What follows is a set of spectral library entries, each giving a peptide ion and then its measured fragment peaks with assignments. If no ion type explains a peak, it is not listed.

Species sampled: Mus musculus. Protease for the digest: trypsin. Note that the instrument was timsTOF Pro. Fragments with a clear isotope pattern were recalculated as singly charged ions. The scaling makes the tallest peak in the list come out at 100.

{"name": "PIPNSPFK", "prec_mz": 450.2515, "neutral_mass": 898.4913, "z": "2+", "peaks": [[294.182, 1, "y2"], [299.133, 3, "int. PNS"], [345.181, 2, "y6++"], [391.231, 14, "y3"], [460.256, 1, "y4-H2O"], [478.265, 10, "y4"], [509.271, 1, "b5"], [543.254, 1, "int. PNSPF"], [575.281, 3, "y5-NH3"], [592.306, 7, "y5"], [671.352, 3, "y6-H2O"], [672.333, 7, "y6-NH3"], [689.360, 100, "y6"], [802.443, 5, "y7"]]}
Assignment confidence: firm, 99%

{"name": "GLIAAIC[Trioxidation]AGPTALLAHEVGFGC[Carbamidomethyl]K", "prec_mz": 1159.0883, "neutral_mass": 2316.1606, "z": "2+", "peaks": [[364.165, 2, "y3"], [426.270, 4, "b5"], [511.231, 1, "y4"], [539.354, 5, "b6"], [568.253, 6, "y5"], [667.321, 1, "y6"], [690.348, 2, "b7"], [761.384, 5, "b8"], [796.369, 1, "y7"], [933.417, 2, "y8"], [1004.459, 3, "y9"], [1117.548, 2, "y10"], [1556.783, 4, "y15"], [1627.821, 6, "y16"], [1778.818, 5, "y17"], [1891.899, 3, "y18"], [1962.942, 4, "y19"], [2033.975, 7, "y20"], [2147.064, 3, "y21"], [2317.162, 100, "precursor"]]}
Assignment confidence: good, 90%

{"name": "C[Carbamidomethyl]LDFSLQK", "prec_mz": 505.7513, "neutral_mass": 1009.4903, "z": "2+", "peaks": [[246.126, 25, "a2"], [332.122, 9, "int. DFS-H2O"], [350.134, 9, "int. DFS"], [389.148, 10, "b3"], [463.217, 6, "int. LDFS"], [475.286, 11, "y4"], [605.238, 7, "b5-H2O"], [605.329, 6, "y5-NH3"], [622.357, 45, "y5"], [623.250, 7, "b5"], [720.355, 16, "y6-NH3"], [737.381, 100, "y6"], [850.465, 24, "y7"], [1010.501, 10, "precursor"]]}
Assignment confidence: firm, 99%